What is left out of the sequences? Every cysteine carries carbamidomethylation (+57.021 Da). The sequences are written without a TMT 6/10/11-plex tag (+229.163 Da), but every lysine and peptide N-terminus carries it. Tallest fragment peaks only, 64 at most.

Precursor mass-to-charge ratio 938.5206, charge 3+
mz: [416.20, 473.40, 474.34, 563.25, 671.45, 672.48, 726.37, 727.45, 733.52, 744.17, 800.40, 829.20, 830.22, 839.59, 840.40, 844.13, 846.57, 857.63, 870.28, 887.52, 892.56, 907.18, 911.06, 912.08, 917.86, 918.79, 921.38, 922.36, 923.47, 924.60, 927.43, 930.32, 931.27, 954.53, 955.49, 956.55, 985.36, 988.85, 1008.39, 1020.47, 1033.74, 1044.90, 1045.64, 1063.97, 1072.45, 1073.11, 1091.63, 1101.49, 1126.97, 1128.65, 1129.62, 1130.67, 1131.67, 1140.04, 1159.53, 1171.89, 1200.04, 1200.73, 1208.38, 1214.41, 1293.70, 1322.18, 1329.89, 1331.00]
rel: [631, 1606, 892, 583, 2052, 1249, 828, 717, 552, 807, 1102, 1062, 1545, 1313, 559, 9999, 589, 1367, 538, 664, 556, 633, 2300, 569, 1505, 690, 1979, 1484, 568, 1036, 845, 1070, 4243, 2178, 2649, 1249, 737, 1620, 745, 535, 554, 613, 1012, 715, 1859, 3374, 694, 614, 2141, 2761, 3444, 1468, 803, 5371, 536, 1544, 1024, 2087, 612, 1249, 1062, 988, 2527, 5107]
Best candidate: WFYIDFGGLKPSGSEPTPK
Estimated confidence: 99%
Elemental formula: C126[13C]12H204N25[15N]3O34 | Theoretical neutral mass: 2812.5408 Da | Mass error: -0.3 ppm | Explained intensity: 18% | Bond coverage: 10 of 18 | Source protein: Electrogenic aspartate/glutamate antiporter SLC25A12, mitochondrial (Slc25a12, Q8BH59) | Location: 604-622 | Observed mass: 2812.540 Da | Order taken from the database: G7-K10, P11-G13, S14-E15, P16-T17, P18-K19
Annotation: b1 = 416.20 | y2 = 473.40 | b2 = 563.25 | y4 = 671.45 | b3 = 726.37 | b4 = 839.59 | b4 isotope = 840.40 | y6 = 887.52 | b5 = 954.53 | y16++ = 1044.90 | b15++ = 1072.45 | b6 = 1101.49 | y9 = 1128.65 | y18++ = 1200.04

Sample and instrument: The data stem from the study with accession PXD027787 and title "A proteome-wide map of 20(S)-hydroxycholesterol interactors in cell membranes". Sample origin: Mus musculus. The sample: strain: NIH3T3; material: cell lysate; extract: biotinylated 20(S)-hydroxycholesterol probe pulldown; method: TMT6plex labelling, real-time search. The protein sample was treated with trypsin for digestion. Peptides were fragmented with CID. Expect fragment mass errors of up to 0.5 m/z.